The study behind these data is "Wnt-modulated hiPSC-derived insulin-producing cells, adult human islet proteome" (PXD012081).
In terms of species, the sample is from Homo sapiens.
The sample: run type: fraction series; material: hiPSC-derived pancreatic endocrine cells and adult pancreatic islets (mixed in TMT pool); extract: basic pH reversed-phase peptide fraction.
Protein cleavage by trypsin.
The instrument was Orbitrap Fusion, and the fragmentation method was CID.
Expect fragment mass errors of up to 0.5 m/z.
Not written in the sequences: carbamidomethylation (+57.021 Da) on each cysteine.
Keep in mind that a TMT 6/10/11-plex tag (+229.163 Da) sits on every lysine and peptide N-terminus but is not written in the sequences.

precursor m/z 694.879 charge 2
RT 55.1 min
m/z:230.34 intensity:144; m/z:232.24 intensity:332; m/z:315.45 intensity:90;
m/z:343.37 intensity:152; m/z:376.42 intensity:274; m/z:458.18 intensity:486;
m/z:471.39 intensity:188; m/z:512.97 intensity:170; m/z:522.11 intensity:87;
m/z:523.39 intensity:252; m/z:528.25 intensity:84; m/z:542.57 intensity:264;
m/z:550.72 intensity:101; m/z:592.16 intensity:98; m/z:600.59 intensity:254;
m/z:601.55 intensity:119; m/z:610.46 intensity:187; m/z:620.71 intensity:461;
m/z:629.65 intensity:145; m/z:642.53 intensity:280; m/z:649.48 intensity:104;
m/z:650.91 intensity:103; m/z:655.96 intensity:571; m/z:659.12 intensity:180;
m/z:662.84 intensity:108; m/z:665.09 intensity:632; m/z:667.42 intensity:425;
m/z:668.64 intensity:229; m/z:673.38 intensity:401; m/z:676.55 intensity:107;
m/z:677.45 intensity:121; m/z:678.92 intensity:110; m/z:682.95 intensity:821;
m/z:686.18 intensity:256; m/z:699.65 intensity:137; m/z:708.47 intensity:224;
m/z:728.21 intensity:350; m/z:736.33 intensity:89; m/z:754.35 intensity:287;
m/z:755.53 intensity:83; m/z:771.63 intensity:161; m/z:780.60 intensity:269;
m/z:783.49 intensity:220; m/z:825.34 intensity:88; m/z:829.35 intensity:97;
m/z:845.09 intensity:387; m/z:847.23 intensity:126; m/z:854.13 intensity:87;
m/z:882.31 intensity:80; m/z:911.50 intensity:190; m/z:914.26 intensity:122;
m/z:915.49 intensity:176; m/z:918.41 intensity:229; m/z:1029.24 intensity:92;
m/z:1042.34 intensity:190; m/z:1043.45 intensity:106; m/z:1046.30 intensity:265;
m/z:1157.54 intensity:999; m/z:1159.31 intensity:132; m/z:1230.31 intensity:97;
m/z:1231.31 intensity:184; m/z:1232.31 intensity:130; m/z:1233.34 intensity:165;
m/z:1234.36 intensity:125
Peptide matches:
#1 LQALQQMDGR: secure, 99%
Explained intensity: 18%; Bond coverage: 6 of 9; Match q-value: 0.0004; Organism: Homo sapiens; Measured neutral mass: 1387.743 Da; Order not shown by the fragments: L4-Q5, M7-D8, G9-R10
Peak identities:
m/z:230.34 intensity:144 annotation:?; m/z:232.24 intensity:332 annotation:y2; m/z:315.45 intensity:90 annotation:?;
m/z:343.37 intensity:152 annotation:b1; m/z:376.42 intensity:274 annotation:?; m/z:458.18 intensity:486 annotation:?;
m/z:471.39 intensity:188 annotation:b2; m/z:512.97 intensity:170 annotation:?; m/z:522.11 intensity:87 annotation:?;
m/z:523.39 intensity:252 annotation:?; m/z:528.25 intensity:84 annotation:?; m/z:542.57 intensity:264 annotation:?;
m/z:550.72 intensity:101 annotation:?; m/z:592.16 intensity:98 annotation:?; m/z:600.59 intensity:254 annotation:?;
m/z:601.55 intensity:119 annotation:?; m/z:610.46 intensity:187 annotation:?; m/z:620.71 intensity:461 annotation:?;
m/z:629.65 intensity:145 annotation:?; m/z:642.53 intensity:280 annotation:?; m/z:649.48 intensity:104 annotation:?;
m/z:650.91 intensity:103 annotation:?; m/z:655.96 intensity:571 annotation:?; m/z:659.12 intensity:180 annotation:?;
m/z:662.84 intensity:108 annotation:?; m/z:665.09 intensity:632 annotation:?; m/z:667.42 intensity:425 annotation:?;
m/z:668.64 intensity:229 annotation:?; m/z:673.38 intensity:401 annotation:?; m/z:676.55 intensity:107 annotation:?;
m/z:677.45 intensity:121 annotation:?; m/z:678.92 intensity:110 annotation:?; m/z:682.95 intensity:821 annotation:?;
m/z:686.18 intensity:256 annotation:?; m/z:699.65 intensity:137 annotation:?; m/z:708.47 intensity:224 annotation:?;
m/z:728.21 intensity:350 annotation:?; m/z:736.33 intensity:89 annotation:?; m/z:754.35 intensity:287 annotation:?;
m/z:755.53 intensity:83 annotation:?; m/z:771.63 intensity:161 annotation:?; m/z:780.60 intensity:269 annotation:?;
m/z:783.49 intensity:220 annotation:b5; m/z:825.34 intensity:88 annotation:?; m/z:829.35 intensity:97 annotation:y7-18;
m/z:845.09 intensity:387 annotation:?; m/z:847.23 intensity:126 annotation:y7; m/z:854.13 intensity:87 annotation:?;
m/z:882.31 intensity:80 annotation:?; m/z:911.50 intensity:190 annotation:b6; m/z:914.26 intensity:122 annotation:?;
m/z:915.49 intensity:176 annotation:?; m/z:918.41 intensity:229 annotation:y8; m/z:1029.24 intensity:92 annotation:?;
m/z:1042.34 intensity:190 annotation:?; m/z:1043.45 intensity:106 annotation:?; m/z:1046.30 intensity:265 annotation:?;
m/z:1157.54 intensity:999 annotation:b8; m/z:1159.31 intensity:132 annotation:?; m/z:1230.31 intensity:97 annotation:?;
m/z:1231.31 intensity:184 annotation:?; m/z:1232.31 intensity:130 annotation:?; m/z:1233.34 intensity:165 annotation:?;
m/z:1234.36 intensity:125 annotation:?